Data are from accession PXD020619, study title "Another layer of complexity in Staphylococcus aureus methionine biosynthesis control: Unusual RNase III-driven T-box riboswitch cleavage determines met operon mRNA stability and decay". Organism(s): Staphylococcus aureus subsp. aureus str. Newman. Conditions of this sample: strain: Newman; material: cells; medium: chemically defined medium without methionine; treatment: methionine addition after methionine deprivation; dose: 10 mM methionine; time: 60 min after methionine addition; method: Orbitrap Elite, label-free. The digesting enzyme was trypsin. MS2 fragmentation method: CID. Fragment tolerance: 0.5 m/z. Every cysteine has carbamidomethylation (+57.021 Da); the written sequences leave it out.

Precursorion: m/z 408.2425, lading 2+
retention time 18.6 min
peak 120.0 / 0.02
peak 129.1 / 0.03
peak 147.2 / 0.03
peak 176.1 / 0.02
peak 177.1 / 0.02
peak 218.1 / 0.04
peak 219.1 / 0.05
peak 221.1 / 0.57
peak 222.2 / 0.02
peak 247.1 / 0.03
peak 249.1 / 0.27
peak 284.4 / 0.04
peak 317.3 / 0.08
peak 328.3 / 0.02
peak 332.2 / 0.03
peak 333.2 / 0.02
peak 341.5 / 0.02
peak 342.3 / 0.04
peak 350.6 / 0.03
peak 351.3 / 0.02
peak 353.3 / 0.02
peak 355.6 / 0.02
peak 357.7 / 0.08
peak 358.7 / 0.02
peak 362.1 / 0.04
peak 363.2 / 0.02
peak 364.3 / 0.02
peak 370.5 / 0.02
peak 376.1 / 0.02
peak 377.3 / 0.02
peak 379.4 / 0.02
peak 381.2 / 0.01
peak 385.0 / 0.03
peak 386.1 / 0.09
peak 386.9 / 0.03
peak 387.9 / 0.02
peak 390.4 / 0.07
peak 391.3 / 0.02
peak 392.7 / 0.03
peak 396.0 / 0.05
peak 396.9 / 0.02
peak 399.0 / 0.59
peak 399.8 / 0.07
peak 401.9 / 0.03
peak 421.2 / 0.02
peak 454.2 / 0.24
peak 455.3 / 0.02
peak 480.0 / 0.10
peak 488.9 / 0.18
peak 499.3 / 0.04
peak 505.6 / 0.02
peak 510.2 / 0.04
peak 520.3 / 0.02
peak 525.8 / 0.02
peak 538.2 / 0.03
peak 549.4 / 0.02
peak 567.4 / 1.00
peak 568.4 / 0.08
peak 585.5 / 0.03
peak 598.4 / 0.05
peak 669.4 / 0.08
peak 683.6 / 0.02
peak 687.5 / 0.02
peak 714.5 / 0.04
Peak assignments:
147.2: y1 +K
218.1: y2 +A
317.3: y3 +V
454.2: y4 +H
567.4: y5 +I
714.5: y6 +F
249.1: b2 +TF
499.3: b4 +IH
598.4: b5 +V
669.4: b6 +A
549.4: y5-H2O
221.1: a2
399.0: prec-H2O++
120.0: immonium F
455.3: y4 13C
568.4: y5 13C
Interpretation: TFIHVAK
Assignment confidence: firm, 99%
Modifications: none | Matched intensity: 66% | Cleavages seen: 6 of 6 | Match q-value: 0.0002 | Protein match: Glycerol-3-phosphate dehydrogenase [NAD(P)+] (gpsA, A6QH23) | Position in protein: 100-106 | Taxon: Staphylococcus aureus